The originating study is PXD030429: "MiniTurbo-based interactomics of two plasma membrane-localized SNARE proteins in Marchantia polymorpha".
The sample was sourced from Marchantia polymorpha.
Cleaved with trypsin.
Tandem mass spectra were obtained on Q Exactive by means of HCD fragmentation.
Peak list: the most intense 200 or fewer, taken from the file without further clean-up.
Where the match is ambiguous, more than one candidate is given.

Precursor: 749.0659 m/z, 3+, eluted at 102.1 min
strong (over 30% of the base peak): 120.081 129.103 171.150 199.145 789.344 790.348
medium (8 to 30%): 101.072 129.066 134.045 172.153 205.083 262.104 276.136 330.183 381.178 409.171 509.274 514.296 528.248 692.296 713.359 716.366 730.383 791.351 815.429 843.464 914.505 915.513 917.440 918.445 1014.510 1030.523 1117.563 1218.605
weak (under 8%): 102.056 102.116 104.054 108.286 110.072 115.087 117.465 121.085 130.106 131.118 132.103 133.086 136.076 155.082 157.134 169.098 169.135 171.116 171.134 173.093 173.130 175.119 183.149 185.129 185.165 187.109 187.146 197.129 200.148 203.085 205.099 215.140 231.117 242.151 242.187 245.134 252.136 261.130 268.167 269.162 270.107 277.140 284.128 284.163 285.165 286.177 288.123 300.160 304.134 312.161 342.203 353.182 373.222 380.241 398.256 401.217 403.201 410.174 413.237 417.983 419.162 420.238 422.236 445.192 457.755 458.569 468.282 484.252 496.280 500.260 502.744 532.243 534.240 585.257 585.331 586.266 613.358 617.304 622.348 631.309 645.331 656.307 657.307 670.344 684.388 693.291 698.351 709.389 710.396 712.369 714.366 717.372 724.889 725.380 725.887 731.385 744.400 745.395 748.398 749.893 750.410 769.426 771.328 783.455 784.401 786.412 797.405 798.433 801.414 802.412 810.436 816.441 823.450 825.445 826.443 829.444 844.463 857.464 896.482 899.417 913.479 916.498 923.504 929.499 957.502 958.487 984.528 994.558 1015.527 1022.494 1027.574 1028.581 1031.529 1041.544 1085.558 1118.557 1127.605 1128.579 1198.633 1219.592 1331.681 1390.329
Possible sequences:
- VVMATDLLALTSLKPPGEFGAD	0.99
PTMs: none
Monoisotopic mass: 2244.1712 Da
Explained intensity: 62%
Backbone bonds with an ion: 17 of 21
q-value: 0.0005
Protein: Glycine cleavage system P protein (AXG93_1062s1130, A0A176W5Y8)
Organism: Marchantia polymorpha
Measured neutral mass: 2244.176 Da
Order taken from the database: T5-D6, P16-E18
Explained peaks: 101.072 int GA-CO, 102.056 immonium E, 104.054 immonium M, 120.081 immonium F, 121.085 immonium F isotope, 129.066 int GA, 134.045 y1, 155.082 int PG, 157.134 int LA-CO, 171.150 a2, 172.153 a2 isotope, 173.093 int AT, 185.129 int LA, 187.146 int LT-CO, 197.129 int LT-H2O, 199.145 b2, 200.148 b2 isotope, 203.085 int MA, 205.083 y2, 205.099 int FG, 215.140 int LT, 231.117 int VM, 242.187 int LK, 252.136 int PPG, 262.104 y3, 268.167 int ALT-H2O, 276.136 int FGA, 277.140 int FGA isotope, 286.177 int ALT, 304.134 int MAT, 330.183 b3, 342.203 int DLL, 381.178 int PPGE, 401.217 b4, 403.201 int VMAT, 409.171 y4, 410.174 y4 isotope, 413.237 int DLLA, 419.162 int MATD, 484.252 b5-H2O, 528.248 int PPGEF, 617.304 b6, 692.296 y7, 712.369 b7-H2O, 730.383 b7, 731.385 b7 isotope, 771.328 y8-H2O, 789.344 y8, 790.348 y8 isotope, 791.351 y8 2nd isotope, 825.445 b8-H2O, 843.464 b8, 844.463 b8 isotope, 896.482 b9-H2O, 899.417 y9-H2O, 914.505 b9, 915.513 b9 isotope, 917.440 y9, 918.445 y9 isotope, 1015.527 y20-NH3^2, 1027.574 b10, 1028.581 b10 isotope, 1030.523 y10, 1031.529 y10 isotope, 1117.563 y11, 1118.557 y11 isotope, 1218.605 y12, 1331.681 y13